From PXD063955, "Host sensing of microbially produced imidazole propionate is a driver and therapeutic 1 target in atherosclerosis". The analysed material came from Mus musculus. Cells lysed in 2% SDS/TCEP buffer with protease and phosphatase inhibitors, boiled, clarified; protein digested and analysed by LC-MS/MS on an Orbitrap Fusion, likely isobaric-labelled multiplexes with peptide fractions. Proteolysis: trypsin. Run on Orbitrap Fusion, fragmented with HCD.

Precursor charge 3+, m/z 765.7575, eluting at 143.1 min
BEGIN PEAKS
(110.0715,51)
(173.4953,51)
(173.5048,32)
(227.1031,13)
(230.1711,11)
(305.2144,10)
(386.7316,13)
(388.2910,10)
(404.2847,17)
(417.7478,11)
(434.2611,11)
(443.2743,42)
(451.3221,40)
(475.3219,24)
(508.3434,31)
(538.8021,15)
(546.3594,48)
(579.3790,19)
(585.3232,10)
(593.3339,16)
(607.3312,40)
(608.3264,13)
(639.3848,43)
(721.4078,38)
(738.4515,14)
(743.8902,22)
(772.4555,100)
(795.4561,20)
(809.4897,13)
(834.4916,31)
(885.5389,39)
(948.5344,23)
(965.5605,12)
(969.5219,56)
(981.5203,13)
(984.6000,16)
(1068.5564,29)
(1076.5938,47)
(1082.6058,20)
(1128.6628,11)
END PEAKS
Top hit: [TMTpro]-VAAPEIVSGVSGESEQK[TMTpro] (very high, 99%)
Modified residues: a TMTpro tag on the N-terminus and a TMTpro tag on K17; Chemical formula: C87[13C]14H169N21[15N]4O34; Precursor mass error: -4.7 ppm; Matched intensity: 36%; From protein: Nuclear valosin-containing protein-like (Nvl, Q9DBY8); Position in protein: 328-344; Organism: Mus musculus
Matched peaks: cleaved tag = 305.2144; b1 = 404.2847; y1 = 451.3221; b2 = 475.3219; b3 = 546.3594; y2 = 579.3790; b5 = 772.4555; y4 = 795.4561; b6 = 885.5389; y6 = 981.5203; b7 = 984.6000; y7 = 1068.5564; b9 = 1128.6628